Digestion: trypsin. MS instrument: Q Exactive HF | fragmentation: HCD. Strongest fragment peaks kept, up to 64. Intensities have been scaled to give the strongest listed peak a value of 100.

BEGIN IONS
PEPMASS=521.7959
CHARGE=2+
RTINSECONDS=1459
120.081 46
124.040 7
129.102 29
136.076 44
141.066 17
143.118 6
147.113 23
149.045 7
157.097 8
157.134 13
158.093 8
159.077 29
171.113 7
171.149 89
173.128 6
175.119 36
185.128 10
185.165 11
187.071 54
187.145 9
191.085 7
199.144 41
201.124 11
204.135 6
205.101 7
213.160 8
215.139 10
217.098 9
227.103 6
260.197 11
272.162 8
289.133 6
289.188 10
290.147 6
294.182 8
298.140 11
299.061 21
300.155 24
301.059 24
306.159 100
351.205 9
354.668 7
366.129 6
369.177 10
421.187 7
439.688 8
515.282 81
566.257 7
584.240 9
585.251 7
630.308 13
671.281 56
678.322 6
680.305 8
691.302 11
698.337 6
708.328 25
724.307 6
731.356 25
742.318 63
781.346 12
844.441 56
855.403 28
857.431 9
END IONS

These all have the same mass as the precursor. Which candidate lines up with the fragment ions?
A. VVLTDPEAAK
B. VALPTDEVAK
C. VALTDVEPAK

A fits best.

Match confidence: almost certain, 99%
Labelled peaks: y1-H2O 129.102, y1 147.113, a2 171.149, b2 199.144, y2-NH3 201.124, y3-NH3 272.162, y3 289.188, int PEA 298.140, int PEAA 369.177, y5 515.282, y6 630.308, y7 731.356, y8 844.441
Another precursor seems to contribute: GELASYDMR (2+), giving y1 175.119, b2 187.071, b3 300.155, y2 306.159, y3 421.187, y5 671.281, y6 742.318, y7 855.403